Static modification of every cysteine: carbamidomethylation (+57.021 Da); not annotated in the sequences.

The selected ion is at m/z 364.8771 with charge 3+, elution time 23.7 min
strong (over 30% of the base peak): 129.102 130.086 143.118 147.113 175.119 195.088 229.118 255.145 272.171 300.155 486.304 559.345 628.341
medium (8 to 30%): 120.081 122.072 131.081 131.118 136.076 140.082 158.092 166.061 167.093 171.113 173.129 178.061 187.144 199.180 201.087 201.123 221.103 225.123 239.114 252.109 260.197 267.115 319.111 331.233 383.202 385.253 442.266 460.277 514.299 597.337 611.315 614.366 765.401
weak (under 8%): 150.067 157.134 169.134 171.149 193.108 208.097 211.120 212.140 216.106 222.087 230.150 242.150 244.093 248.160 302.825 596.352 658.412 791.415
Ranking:
- LLTHNEIPR - high
PTMs: none
Calculated monoisotopic mass: 1091.6087 Da
Intensity explained: 27%
Backbone bonds with an ion: 6 of 8
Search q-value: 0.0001
Organism: Proteus mirabilis
Observed mass: 1091.609 Da
Order not fixed by the main ion series: L1-T3
Interpreted peaks: {"628.341": "y5", "272.171": "y2", "255.145": "y2-NH3", "175.119": "y1", "385.253": "y3", "514.299": "y4", "199.180": "a2", "158.092": "y1-NH3", "765.401": "y6", "383.202": "y6++", "611.315": "y5-NH3"}

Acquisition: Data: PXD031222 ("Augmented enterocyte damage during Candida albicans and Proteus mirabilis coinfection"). The study's record names Candida albicans and Proteus mirabilis HI4320. Sample details: strain: HI4320; medium: KBM cell culture medium; treatment: none (unconditioned medium); time: 5 h. Enzyme: trypsin. Analysis was carried out on Q Exactive HF.